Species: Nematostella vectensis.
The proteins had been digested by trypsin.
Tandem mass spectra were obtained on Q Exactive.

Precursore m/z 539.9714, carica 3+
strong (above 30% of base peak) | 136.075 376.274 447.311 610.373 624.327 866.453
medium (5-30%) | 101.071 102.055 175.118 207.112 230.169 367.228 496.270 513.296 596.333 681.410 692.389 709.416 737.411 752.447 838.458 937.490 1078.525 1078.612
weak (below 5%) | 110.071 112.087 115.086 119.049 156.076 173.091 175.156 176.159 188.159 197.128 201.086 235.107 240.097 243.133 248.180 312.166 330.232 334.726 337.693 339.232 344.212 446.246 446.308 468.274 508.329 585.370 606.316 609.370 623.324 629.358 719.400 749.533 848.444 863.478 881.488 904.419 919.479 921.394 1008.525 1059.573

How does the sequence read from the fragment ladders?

Given a precursor m/z of 539.9714 and a charge of 3+, the neutral mass equals 1616.892 Da.

The y ions, taken from the C-terminus, build up from water plus a proton (19.018):
y1 376.274: +357.256 = K(+229.16)
y2 447.311: +71.037 = A
y3 610.373: +163.062 = Y
y4 681.410: +71.037 = A
y5 752.447: +71.037 = A
y6 881.488: +129.041 = E
The whole peptide (MH+) lies 736.41 above the last y ion, matching a gap of unknown composition

b series, N-terminal residue first, counted from a proton (1.007):
b1 367.228: +366.221 = H with the terminal +229.16
b2 496.270: +129.042 = E
b3 624.327: +128.057 = Q
b4 737.411: +113.084 = L/I
b5 866.453: +129.042 = E
b6 937.490: +71.037 = A
b7 1008.525: +71.035 = A
Delta (MH+ - H2O - last b): 591.36 = a gap of unknown composition

(tmt)-HEQIEAAYAK(tmt), calculated mass 1616.893 Da, is the peptide that was matched. The masses do not tell L from I, so that choice is not read from the ladders.

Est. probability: 0.99
Marked peaks: {"624.327": "b3", "447.311": "y2", "866.453": "b5", "136.075": "imm Y", "376.274": "y1", "610.373": "y3", "737.411": "b4", "496.270": "b2", "596.333": "a3", "709.416": "a4", "230.169": "tag ion", "937.490": "b6", "681.410": "y4", "367.228": "b1", "752.447": "y5", "207.112": "internal AY-CO", "102.055": "imm E", "101.071": "imm Q", "838.458": "a5", "110.071": "imm H", "881.488": "y6", "1008.525": "b7", "235.107": "internal AY", "201.086": "internal EA", "606.316": "b3-H2O", "243.133": "internal IE", "919.479": "b6-H2O", "339.232": "a1", "848.444": "b5-H2O", "863.478": "y6-H2O", "468.274": "a2", "173.091": "internal EA-CO", "719.400": "b4-H2O"}